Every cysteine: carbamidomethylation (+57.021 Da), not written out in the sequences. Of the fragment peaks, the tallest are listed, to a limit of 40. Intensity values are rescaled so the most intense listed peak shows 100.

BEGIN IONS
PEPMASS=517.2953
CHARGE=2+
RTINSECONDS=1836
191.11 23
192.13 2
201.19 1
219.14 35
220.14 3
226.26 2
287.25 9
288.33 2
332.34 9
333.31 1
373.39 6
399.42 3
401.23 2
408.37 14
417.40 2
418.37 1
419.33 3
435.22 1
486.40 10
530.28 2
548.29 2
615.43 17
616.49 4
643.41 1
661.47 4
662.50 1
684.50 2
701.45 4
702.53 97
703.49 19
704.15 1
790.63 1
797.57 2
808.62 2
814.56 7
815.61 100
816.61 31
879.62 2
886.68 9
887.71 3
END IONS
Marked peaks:
- y2 +AK(+8), 226.26
- y3 +F, 373.39
- y4 +L, 486.40
- y5 +E, 615.43
- y6 +S, 702.53
- y7 +I, 815.61
- y7^2+, 408.37
- y8 +A, 886.68
- b2 +FA, 219.14
- b3 +I, 332.34
- b4 +S, 419.33
- b5 +E, 548.29
- b6 +L, 661.47
- y7-H2O^2+, 399.42
- a2, 191.11
- y5 iso1, 616.49
- b6 iso1, 662.50
- y6 iso1, 703.49
- y7 iso1, 816.61
- y8 iso1, 887.71
Possible peptides: {"FAISELFAK(+8)": "confident, 99%"}
Modified residues: a heavy SILAC label on K9 | Elemental formula: C44[13C]6H76N8[15N]2O13 | Matched intensity: 89% | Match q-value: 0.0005 | Protein's organism: Mus musculus | Residues the ladder does not order: A8-K9

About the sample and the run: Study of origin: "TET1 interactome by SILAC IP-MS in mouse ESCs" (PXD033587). Organism(s): Mus musculus. Recorded for this sample: material: embryonic stem cells; silac mix: empty vector IP (light) vs Tet1 FLAG IP (heavy). Cleavage enzyme: trypsin. MS/MS on LTQ Orbitrap Velos, fragmentation by CID. The fragment scans are low resolution (about ±0.5 m/z).